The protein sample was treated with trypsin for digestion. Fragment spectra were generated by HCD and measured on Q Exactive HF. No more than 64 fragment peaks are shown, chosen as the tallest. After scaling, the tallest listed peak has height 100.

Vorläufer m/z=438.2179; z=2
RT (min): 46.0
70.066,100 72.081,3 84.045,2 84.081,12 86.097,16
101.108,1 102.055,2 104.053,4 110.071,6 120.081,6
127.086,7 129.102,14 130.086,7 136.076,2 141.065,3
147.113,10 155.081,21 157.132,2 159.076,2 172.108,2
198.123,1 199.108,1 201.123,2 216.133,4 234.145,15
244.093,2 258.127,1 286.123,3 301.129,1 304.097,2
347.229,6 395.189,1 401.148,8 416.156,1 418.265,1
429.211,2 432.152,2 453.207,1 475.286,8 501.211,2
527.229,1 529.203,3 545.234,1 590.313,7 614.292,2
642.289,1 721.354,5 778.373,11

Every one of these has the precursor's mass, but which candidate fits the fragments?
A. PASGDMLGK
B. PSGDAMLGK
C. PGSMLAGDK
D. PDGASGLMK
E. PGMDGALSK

Choice E, PGMDGALSK.

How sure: secure, 99%
Fragment annotation: [(147.113, "y1"), (234.145, "y2"), (347.229, "y3"), (418.265, "y4"), (475.286, "y5"), (590.313, "y6"), (721.354, "y7"), (778.373, "y8"), (155.081, "b2"), (286.123, "b3"), (401.148, "b4"), (529.203, "b6"), (642.289, "b7"), (129.102, "y1-H2O"), (130.086, "y1-NH3"), (216.133, "y2-H2O"), (201.123, "y4-NH3(2+)"), (127.086, "a2"), (258.127, "a3"), (501.211, "a6"), (614.292, "a7"), (429.211, "parent-H2O(2+)"), (244.093, "int. DGA"), (304.097, "int. GMD"), (70.066, "Imm-P"), (84.081, "Imm-K-NH3"), (86.097, "Imm-L/I"), (101.108, "Imm-K"), (104.053, "Imm-M")]